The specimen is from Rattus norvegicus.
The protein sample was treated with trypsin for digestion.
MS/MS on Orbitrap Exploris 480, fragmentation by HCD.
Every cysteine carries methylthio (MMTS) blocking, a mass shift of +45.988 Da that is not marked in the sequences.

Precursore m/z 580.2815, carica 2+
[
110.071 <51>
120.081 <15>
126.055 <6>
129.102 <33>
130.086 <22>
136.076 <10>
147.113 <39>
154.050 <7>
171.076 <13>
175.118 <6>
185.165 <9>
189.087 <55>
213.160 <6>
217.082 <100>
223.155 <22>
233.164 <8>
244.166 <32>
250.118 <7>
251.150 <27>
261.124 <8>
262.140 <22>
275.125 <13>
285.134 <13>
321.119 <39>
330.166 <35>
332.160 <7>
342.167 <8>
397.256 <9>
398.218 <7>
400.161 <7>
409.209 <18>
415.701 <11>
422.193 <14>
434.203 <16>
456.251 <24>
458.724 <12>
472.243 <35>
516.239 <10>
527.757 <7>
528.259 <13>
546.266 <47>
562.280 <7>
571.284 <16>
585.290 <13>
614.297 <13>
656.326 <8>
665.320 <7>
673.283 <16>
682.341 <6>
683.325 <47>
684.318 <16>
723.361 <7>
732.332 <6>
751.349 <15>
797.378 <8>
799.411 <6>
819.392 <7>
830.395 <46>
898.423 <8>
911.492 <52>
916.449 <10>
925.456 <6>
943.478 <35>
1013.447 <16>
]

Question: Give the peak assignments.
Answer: 147.113 [y1] | 262.140 [y2] | 409.209 [y3] | 546.266 [y4] | 683.325 [y5] | 342.167 [y5^2+] | 830.395 [y6] | 415.701 [y6^2+] | 943.478 [y7] | 472.243 [y7^2+] | 217.082 [b2] | 330.166 [b3] | 614.297 [b5] | 751.349 [b6] | 898.423 [b7] | 1013.447 [b8] | 129.102 [y1-18] | 130.086 [y1-17] | 528.259 [y4-18] | 665.320 [y5-18] | 527.757 [y8-18^2+] | 189.087 [a2] | 723.361 [a6] | 275.125 [int. HH] | 285.134 [int. FH] | 398.218 [int. LFH] | 400.161 [int. HFD] | 422.193 [int. FHH] | 110.071 [imm H] | 120.081 [imm F]

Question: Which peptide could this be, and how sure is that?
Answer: SELFHHFDK
ID confidence: high

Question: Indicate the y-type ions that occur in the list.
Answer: y1, y2, y3, y4, y5, y6 and y7.

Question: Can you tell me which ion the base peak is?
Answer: The peak at m/z 217.082 is the ion b2, which here means the first 2 residues (SE), charge 1+.